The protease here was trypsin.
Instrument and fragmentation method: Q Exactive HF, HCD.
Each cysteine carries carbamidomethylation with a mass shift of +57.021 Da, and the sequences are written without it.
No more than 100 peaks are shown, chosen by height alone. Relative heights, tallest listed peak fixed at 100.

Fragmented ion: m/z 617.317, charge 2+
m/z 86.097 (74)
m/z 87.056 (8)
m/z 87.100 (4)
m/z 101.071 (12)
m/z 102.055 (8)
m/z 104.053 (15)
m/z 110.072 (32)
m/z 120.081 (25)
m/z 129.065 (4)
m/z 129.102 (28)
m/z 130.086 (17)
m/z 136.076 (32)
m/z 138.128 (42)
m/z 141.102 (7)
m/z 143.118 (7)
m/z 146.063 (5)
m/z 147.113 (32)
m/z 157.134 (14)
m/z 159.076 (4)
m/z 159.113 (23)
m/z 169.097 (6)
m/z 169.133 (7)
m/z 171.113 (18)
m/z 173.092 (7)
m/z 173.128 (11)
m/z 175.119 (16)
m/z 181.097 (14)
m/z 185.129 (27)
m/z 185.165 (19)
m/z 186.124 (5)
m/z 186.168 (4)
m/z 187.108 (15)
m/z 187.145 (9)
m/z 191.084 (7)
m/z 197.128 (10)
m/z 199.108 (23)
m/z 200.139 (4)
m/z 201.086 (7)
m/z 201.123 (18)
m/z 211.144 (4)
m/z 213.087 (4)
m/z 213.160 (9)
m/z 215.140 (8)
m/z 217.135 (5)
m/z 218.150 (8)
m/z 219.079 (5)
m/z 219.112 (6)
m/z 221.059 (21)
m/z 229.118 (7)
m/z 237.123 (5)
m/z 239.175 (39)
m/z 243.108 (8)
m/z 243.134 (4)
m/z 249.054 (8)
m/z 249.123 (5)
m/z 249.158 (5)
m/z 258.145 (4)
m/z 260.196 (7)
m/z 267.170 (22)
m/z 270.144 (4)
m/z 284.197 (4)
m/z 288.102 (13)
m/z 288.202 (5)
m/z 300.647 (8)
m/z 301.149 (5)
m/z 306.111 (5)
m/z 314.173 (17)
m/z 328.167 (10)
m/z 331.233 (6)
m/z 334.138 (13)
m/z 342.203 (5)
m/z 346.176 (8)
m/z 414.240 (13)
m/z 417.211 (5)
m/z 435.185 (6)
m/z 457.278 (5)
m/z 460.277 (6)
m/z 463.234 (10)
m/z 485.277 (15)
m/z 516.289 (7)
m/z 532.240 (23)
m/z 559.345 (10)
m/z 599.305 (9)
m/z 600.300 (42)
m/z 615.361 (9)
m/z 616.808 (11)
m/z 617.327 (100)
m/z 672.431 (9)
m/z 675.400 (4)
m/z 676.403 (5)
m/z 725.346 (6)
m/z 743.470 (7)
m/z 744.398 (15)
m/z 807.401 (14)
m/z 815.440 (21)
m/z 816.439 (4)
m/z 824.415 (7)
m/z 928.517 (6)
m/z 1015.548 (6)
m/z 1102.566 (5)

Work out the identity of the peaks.
86.097 Imm-L/I | 87.056 Imm-N | 87.100 Imm-L/I 13C | 102.055 Imm-E | 104.053 Imm-M | 175.119 y1 | 191.084 a2 | 219.079 b2 | 288.102 b3-H2O | 306.111 b3 | 516.289 y4 | 615.361 y5 | 744.398 y6 | 815.440 y7 | 816.439 y7 13C | 928.517 y8 | 1015.548 y9 | 1102.566 y10

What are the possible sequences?
1. MSSLAEVNLNR | 99%